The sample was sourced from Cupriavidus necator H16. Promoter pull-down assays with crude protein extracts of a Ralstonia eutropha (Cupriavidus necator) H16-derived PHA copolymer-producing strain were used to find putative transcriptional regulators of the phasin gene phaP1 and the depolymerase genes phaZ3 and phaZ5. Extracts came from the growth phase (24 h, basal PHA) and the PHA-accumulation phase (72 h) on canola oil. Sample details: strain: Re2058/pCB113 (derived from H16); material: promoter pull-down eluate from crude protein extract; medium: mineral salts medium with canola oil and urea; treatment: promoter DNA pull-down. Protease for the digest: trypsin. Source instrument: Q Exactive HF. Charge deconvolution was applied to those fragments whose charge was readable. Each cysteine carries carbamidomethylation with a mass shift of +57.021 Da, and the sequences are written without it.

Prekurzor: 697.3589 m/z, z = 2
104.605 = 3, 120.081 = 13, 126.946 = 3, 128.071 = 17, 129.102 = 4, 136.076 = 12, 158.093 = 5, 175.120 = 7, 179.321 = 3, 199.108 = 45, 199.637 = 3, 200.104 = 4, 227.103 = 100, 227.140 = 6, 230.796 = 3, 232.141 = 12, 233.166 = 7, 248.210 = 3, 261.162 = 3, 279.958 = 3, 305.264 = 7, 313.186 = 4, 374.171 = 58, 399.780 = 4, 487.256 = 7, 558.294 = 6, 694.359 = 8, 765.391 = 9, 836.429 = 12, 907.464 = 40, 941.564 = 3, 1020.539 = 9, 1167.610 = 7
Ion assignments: 175.120 = y1 +R; 232.141 = y2 +G; 694.359 = y6; 765.391 = y7 +A; 836.429 = y8 +A; 907.464 = y9 +A; 1167.610 = y11 +FI; 227.103 = b2 +[Delta:H(2)C(2)]-AE; 374.171 = b3 +F; 487.256 = b4 +I; 558.294 = b5 +A; 158.093 = y1-NH3; 199.108 = a2; 200.104 = internal AAG; 233.166 = internal FI-CO; 261.162 = internal FI; 313.186 = internal AAGL; 120.081 = imm F; 136.076 = imm Y
Candidate sequences:
1. [Delta:H(2)C(2)]-AEFIAAAGLYEGR (probable, 85%)
2. anything else (outside chance, 15%)
Intensity explained: 83%
Protein: DNA topoisomerase (topB, Q0K5G1)
Position in protein: 224-236
Observed mass: 1392.703 Da
Residues the ladder does not order: A1-E2, G8-E11